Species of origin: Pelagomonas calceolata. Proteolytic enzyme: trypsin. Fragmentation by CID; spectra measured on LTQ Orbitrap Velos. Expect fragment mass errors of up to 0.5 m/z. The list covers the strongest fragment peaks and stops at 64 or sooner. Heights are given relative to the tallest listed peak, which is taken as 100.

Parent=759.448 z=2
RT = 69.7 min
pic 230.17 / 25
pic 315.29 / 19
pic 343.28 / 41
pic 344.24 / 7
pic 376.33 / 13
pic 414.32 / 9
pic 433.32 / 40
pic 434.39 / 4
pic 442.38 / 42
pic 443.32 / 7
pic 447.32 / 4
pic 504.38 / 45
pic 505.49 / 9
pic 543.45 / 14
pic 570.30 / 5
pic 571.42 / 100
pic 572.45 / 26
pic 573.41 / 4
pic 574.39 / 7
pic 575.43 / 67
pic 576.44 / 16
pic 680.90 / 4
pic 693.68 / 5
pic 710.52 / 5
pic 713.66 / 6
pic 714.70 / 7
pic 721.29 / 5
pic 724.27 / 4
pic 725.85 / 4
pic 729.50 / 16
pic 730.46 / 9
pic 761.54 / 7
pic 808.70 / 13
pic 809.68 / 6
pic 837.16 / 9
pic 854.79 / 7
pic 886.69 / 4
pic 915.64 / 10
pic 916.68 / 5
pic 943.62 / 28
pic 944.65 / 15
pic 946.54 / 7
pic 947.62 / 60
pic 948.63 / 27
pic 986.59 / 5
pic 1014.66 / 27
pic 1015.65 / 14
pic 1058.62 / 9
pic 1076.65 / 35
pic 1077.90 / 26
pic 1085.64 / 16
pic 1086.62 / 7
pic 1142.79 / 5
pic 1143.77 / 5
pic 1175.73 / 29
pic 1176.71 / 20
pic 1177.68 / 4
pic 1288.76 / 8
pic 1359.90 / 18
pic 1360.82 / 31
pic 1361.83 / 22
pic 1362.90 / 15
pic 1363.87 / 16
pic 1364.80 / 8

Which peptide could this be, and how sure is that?
#1 [TMT6plex]-LVEWWAAGK[TMT6plex] (prob. 0.99)

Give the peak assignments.
376.33: y1 +K[TMT6plex]
433.32: y2 +G
504.38: y3 +A
575.43: y4 +A
761.54: y5 +W
947.62: y6 +W
1076.65: y7 +E
1175.73: y8 +V
343.28: b1 +[TMT6plex]-L
442.38: b2 +V
571.42: b3 +E
943.62: b5 +WW
1014.66: b6 +A
1085.64: b7 +A
1142.79: b8 +G
1058.62: y7-H2O
315.29: a1
414.32: a2
543.45: a3
729.50: a4
986.59: a6
434.39: y2 isotope
443.32: b2 isotope
505.49: y3 isotope
572.45: b3 isotope
576.44: y4 isotope
944.65: b5 isotope
948.63: y6 isotope
1015.65: b6 isotope
1086.62: b7 isotope
1176.71: y8 isotope

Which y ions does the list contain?
y1, y2, y3, y4, y5, y6, y7 and y8.

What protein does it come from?
Aminotransferase class I/classII large domain-containing protein (PECAL_3P05340, A0A8J2SHS3), residues 403 to 411.

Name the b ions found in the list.
b1, b2, b3, b5, b6, b7 and b8.

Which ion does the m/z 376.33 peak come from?
m/z 376.33 corresponds to y1, i.e. the last residue (K), charge 1+.